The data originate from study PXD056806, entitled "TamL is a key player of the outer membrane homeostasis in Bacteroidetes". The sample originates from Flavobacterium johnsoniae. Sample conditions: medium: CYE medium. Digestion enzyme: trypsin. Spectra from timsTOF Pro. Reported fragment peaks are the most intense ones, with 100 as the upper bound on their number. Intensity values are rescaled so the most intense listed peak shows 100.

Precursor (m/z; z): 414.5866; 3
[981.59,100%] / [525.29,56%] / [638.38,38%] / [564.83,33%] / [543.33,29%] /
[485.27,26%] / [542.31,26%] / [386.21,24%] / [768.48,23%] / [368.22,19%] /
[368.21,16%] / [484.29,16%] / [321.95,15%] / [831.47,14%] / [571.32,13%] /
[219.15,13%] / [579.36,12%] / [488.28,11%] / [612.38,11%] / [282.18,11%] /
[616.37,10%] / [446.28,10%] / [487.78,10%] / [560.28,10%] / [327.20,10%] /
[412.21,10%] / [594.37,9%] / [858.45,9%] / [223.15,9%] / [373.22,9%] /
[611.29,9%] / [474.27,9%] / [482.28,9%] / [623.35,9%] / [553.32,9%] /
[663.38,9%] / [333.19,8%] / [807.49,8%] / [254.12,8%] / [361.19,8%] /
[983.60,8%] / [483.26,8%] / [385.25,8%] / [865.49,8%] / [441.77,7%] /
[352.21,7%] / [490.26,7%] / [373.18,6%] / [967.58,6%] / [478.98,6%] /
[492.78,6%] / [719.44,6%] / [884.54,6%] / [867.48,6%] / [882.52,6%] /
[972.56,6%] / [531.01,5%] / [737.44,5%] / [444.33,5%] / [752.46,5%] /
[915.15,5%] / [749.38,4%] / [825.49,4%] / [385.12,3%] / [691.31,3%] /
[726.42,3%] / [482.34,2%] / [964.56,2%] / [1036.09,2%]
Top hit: IFVNLIPNRR (99%)
Monoisotopic mass: 1240.7404 Da
Precursor error: -2.0 ppm
Bonds covered: 5 of 9
Protein: DUF4421 domain-containing protein (SAMN05444388_108129, A0A1M5RFH8)
Location: 60-69
Protein's organism: Flavobacterium johnsoniae
Neutral mass: 1240.738 Da
Residues whose order the peaks leave open: P7-R10
Annotated peaks: 327.20 is internal-VNL; 361.19 is internal-FVN; 368.21 is internal-PNR; 441.77 is y7++; 474.27 is b4+; 525.29 is y4-NH3+; 542.31 is y4+; 564.83 is y9++; 638.38 is y5-NH3+; 768.48 is y6+; 865.49 is y7-NH3+; 882.52 is y7+; 964.56 is y8-NH3+; 981.59 is y8+